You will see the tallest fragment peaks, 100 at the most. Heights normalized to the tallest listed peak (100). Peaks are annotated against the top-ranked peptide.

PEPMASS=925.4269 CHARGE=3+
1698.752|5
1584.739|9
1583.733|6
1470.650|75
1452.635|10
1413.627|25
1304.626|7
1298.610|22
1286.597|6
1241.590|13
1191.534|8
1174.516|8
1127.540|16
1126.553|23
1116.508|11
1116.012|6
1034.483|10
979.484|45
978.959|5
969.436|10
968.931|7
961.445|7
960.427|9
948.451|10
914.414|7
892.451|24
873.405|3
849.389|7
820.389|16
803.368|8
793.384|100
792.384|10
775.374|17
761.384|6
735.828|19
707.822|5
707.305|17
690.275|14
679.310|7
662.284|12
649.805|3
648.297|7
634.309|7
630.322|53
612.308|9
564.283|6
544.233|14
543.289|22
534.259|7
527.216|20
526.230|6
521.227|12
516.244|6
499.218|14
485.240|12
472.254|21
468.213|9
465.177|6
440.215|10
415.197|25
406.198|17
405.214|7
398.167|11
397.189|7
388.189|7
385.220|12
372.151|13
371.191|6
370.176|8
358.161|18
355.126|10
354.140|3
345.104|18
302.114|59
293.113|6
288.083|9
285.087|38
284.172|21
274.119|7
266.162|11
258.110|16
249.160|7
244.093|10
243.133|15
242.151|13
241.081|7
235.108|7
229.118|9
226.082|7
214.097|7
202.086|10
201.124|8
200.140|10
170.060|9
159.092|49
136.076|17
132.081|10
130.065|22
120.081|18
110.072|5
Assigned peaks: 793.384 is y7 | 1470.650 is y14 | 302.114 is b2 | 630.322 is y6 | 159.092 is Imm-W | 979.484 is y9 | 1413.627 is y13 | 415.197 is b3 | 892.451 is y8 | 1126.553 is y10 | 1298.610 is y12 | 543.289 is y5 | 472.254 is y4 | 284.172 is y2 | 735.828 is y14(2+) | 345.104 is int. GN[Deamidated]GD | 120.081 is Imm-F | 358.161 is int. DLE | 707.305 is b5 | 775.374 is y7-H2O | 136.076 is Imm-Y | 406.198 is int. LEY | 258.110 is int. QE | 820.389 is b6 | 243.133 is int. LE | 544.233 is b4 | 242.151 is int. LQ | 372.151 is int. QEN | 1241.590 is y11 | 521.227 is int. DLEY | 385.220 is y3 | 1116.508 is y20(2+) M+1 | 266.162 is y2-H2O | 969.436 is y18-NH3(2+) | 244.093 is int. EN | 1452.635 is y14-H2O | 1034.483 is y19(2+) | 948.451 is b7 | 229.118 is int. DL | 612.308 is y6-H2O | 1584.739 is y15 M+1 | 288.083 is int. N[Deamidated]GD | 1191.534 is b9 | 201.124 is int. DL-CO | 1174.516 is b9-NH3 | 235.108 is int. FS | 534.259 is int. EYLQ | 274.119 is a2 | 679.310 is a5 | 405.214 is int. YLQ | 968.931 is y18-H2O(2+) | 226.082 is int. EN-H2O | 388.189 is y7-H2O(2+) | 849.389 is y16(2+) | 1304.626 is b10 | 526.230 is b4-H2O | 1583.733 is y15 | 1116.012 is y20(2+) | 293.113 is int. EY | 516.244 is a4 | 1286.597 is b10-H2O | 371.191 is int. LQE | 110.072 is Imm-H | 649.805 is y12(2+) | 354.140 is int. QEN-H2O
Peptide: WDLEYLQENIGN[Deamidated]GDFSVYSASTHK, secure, 99%
Mods: deamidation on N12; Elemental formula: C124H176N30O43; Calculated monoisotopic mass: 2773.2508 Da; Mass error: +2.9 ppm; Matched intensity: 75%; Precursor neutral mass: 2773.259 Da

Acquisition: The sample derives from Homo sapiens. The protease used was trypsin. Fragmented by HCD.